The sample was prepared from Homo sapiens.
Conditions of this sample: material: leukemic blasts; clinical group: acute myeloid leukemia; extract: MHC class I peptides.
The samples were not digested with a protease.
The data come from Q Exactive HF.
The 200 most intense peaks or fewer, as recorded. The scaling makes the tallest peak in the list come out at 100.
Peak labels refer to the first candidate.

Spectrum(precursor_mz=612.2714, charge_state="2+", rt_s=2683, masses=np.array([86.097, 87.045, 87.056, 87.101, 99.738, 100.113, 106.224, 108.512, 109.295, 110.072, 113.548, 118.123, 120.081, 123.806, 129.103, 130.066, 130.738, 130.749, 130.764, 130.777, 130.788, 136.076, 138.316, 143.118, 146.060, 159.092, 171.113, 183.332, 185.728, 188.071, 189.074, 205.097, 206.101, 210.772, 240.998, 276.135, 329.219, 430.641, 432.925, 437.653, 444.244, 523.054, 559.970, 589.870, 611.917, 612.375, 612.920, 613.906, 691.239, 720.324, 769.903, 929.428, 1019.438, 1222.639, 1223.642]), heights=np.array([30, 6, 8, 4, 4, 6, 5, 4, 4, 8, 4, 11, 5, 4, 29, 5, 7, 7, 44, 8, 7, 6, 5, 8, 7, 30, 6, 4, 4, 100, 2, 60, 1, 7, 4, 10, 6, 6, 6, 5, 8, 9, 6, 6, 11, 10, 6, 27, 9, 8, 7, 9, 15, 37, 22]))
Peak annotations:
| m/z | ion |
|---|---|
| 205.097 | y1 |
| 276.135 | y2 |
| 329.219 | b3 |
| 444.244 | b4 |
| 720.324 | b6 |
| 1019.438 | b9 |
| 86.097 | immonium L/I |
| 87.056 | immonium N |
| 159.092 | immonium W |
| 87.101 | immonium L/I M+1 |
| 206.101 | y1 M+1 |
Ranking: {"KSIDEM[Oxidation]NNAW": 0.99}
PTMs: oxidation on M6 | Chemical formula: C51H78N14O19S | Mass error: -0.5 ppm | Explained intensity: 27% | Source protein: Microtubule-actin cross-linking factor 1, isoforms 6/7 (MACF1, O94854) | Location: 2212-2221 | Organism: Homo sapiens